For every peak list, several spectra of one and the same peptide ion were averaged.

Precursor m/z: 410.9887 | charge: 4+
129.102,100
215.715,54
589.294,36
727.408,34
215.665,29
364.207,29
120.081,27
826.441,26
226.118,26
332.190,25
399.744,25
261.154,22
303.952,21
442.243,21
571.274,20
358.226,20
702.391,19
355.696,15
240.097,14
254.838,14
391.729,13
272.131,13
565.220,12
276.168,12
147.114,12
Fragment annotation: 147.114 y1, 261.154 y2, 332.190 y3, 589.294 y5, 702.391 y6, 727.408 b7, 364.207 b7(2+), 276.168 b8(3+), 129.102 y1-H2O, 442.243 y4-H2O, 571.274 y5-H2O, 355.696 b7-NH3(2+)
Rank 1: KAKAEAQVIIEQANK
Estimated probability: 0.99
Alternatives: none
Chemical formula: C71H125N21O23
Protein: ATP synthase subunit b (atpF, P0ABA0)
Position in protein: 67-81
Species: Escherichia coli
Order taken from the database: K1-Q7, E11-Q12

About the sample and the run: Organism(s): Escherichia coli. Fragmentation was carried out by HCD.